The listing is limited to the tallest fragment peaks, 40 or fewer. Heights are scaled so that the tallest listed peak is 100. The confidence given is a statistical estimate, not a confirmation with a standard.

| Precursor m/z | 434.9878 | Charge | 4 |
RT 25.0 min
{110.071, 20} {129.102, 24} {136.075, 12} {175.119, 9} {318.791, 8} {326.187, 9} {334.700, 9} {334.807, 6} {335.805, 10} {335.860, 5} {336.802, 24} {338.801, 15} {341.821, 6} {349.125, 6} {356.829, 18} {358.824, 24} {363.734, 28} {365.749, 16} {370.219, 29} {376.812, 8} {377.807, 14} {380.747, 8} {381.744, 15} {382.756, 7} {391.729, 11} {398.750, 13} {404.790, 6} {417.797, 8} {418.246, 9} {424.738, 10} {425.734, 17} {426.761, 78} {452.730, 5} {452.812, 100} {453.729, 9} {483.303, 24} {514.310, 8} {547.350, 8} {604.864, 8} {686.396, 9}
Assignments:
imm(H)	110.071
imm(Y)	136.075
y1	175.119
y5-NH3^2+	326.187
y5^2+	334.700
b3-NH3	349.125
y6^2+	370.219
y7-NH3^2+	418.246
y7^2+	426.761
y8^2+	483.303
y4-NH3	514.310
y9^2+	547.350
y10^2+	604.864
y11^2+	686.396
Likeliest peptide: NNHYDKILAHSRIR, probability 99%
Modified residues: none
Elemental formula: C75H121N27O21
Theoretical neutral mass: 1735.9230 Da
Matched intensity: 36%
Backbone bonds with an ion: 8 of 13
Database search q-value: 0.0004
Protein: Periostin (POSTN, Q15063)
Location: 22-35
Precursor neutral mass: 1735.922 Da
Order not fixed by the main ion series: N1-H3, H10-I13

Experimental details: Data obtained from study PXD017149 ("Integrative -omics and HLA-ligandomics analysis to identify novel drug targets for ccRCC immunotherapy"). This one is from Homo sapiens. Sample details: material: tumor tissue; clinical group: clear cell renal cell carcinoma; extract: HLA class II peptides (Tü39 and L243 immunoprecipitation). No enzymatic digestion preceded the measurement of these peptides. The peptide ions were fragmented by HCD; the mass spectrometer was LTQ Orbitrap.